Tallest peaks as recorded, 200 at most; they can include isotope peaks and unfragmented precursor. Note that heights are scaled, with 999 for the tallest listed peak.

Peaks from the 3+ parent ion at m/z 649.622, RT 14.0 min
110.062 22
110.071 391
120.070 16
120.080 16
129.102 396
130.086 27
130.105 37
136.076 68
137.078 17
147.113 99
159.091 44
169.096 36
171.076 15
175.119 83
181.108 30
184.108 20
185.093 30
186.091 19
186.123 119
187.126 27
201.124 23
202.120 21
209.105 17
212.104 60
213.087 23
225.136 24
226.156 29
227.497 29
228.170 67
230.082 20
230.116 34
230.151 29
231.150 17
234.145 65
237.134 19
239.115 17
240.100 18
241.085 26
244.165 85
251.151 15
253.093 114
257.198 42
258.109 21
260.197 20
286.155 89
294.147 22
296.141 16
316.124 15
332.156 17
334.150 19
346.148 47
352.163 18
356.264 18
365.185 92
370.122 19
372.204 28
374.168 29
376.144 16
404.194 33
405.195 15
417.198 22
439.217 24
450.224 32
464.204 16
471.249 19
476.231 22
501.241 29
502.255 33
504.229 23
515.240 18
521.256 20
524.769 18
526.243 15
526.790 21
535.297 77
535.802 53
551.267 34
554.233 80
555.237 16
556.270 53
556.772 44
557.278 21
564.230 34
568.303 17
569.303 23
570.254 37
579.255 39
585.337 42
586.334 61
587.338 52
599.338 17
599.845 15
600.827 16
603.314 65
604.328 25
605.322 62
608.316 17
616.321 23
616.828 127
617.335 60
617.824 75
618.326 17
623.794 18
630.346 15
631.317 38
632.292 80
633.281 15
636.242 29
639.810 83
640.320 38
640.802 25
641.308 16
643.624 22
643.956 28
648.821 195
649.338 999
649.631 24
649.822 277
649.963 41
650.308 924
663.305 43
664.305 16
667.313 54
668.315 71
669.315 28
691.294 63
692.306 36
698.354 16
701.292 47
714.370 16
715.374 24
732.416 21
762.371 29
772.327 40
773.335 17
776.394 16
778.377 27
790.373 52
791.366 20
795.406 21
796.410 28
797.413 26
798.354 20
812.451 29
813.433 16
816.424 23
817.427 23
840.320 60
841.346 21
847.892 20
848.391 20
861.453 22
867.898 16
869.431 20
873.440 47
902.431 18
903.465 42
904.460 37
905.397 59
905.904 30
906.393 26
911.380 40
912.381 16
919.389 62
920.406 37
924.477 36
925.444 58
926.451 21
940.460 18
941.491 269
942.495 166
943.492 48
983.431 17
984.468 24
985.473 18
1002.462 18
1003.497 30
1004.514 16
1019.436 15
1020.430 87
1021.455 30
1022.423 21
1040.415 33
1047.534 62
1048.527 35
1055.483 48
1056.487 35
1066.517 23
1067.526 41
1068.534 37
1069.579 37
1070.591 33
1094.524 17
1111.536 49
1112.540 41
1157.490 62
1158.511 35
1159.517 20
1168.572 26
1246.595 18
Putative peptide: HDVMAHVHTFAHC[Carbamidomethyl]C[Carbamidomethyl]PK [very strong, 99%]
Mods: carbamidomethylation on C13 and carbamidomethylation on C14 | Molecular formula: C83H123N27O22S3 | Theoretical neutral mass: 1945.8498 Da | Explained intensity: 23% | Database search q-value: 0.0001 | Protein match: Adenylosuccinate lyase (ADSL, A3KN12)
Labelled peaks: 110.071 is imm(H) | 120.080 is imm(F) | 129.102 is y1-H2O+ | 130.086 is y1-NH3+ | 130.105 is y1-H2O+ M+1 | 147.113 is y1+ | 226.156 is y2-H2O+ | 244.165 is y2+ | 253.093 is b2+ | 334.150 is b3-H2O+ | 346.148 is b6++ | 352.163 is b3+ | 404.194 is y3+ | 405.195 is y3+ M+1 | 526.243 is a5+ | 554.233 is b5+ | 555.237 is b5+ M+1 | 564.230 is y4+ | 570.254 is y9-H2O++ | 579.255 is y9++ | 623.794 is b11++ | 643.624 is precursor-H2O+++ | 643.956 is precursor-H2O+++ M+1 | 663.305 is a6+ | 664.305 is a6+ M+1 | 691.294 is b6+ | 701.292 is y5+ | 762.371 is a7+ | 772.327 is y6+ | 773.335 is y6+ M+1 | 790.373 is b7+ | 798.354 is y13++ | 847.892 is y14++ | 848.391 is y14++ M+1 | 905.397 is y15++ | 905.904 is y15++ M+1 | 919.389 is y7+ | 1020.430 is y8+ | 1157.490 is y9+ | 1246.595 is b11+

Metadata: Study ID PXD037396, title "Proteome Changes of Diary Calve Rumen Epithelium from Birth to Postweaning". The specimen is from Bos taurus. Experimental condition: strain: Holstein; material: rumen epithelium. Cleaved with trypsin. Run on Q Exactive HF, fragmented with HCD.